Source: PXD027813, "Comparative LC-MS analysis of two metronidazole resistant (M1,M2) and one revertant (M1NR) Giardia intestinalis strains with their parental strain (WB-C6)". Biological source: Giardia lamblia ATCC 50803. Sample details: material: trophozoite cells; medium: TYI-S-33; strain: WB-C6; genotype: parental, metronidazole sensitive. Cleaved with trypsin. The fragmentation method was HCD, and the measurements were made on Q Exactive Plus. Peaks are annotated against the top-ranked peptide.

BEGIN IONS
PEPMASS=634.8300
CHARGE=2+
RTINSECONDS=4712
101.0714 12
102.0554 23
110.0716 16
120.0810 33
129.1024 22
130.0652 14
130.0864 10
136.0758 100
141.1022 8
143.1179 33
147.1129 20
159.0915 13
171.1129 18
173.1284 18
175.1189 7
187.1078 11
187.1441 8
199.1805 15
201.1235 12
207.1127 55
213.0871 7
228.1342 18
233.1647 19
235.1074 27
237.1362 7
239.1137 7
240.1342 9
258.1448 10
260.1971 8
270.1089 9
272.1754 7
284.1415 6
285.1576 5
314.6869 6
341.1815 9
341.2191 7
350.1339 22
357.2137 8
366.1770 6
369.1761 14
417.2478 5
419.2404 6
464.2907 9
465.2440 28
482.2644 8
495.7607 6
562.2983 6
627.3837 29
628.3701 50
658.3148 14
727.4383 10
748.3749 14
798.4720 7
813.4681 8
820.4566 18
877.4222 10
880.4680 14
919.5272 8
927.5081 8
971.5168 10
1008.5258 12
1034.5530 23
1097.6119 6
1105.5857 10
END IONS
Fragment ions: 147.1129 = y1 +K, 260.1971 = y2 +L, 464.2907 = y4 +GF, 820.4566 = y7 +DQL, 919.5272 = y8 +V, 1034.5530 = y9 +D, 1105.5857 = y10 +A, 235.1074 = b2 +YA, 350.1339 = b3 +D, 129.1024 = y1-18, 130.0864 = y1-17, 207.1127 = a2, 101.0714 = Q immonium, 120.0810 = F immonium, 136.0758 = Y immonium
Suggested sequence: YADVDQLGFLK - 0.99
Molecular formula: C59H89N13O18
Calculated monoisotopic mass: 1267.6449 Da
Explained intensity: 39%
Bond coverage: 7 of 10
Protein: Sec31 (GL50803_002562, A8BR71)
Position in protein: 938-948
Species: Giardia intestinalis
Measured neutral mass: 1267.645 Da
Residues whose order the peaks leave open: D5-L7, G8-F9
Likely also present: AVGLNWPIGNVK (2+, m/z 634.36): 171.1129 = b2, 228.1342 = b3, 341.2191 = b4, 417.2478 = y4, 627.3837 = y6, 927.5081 = y8, 1097.6119 = y10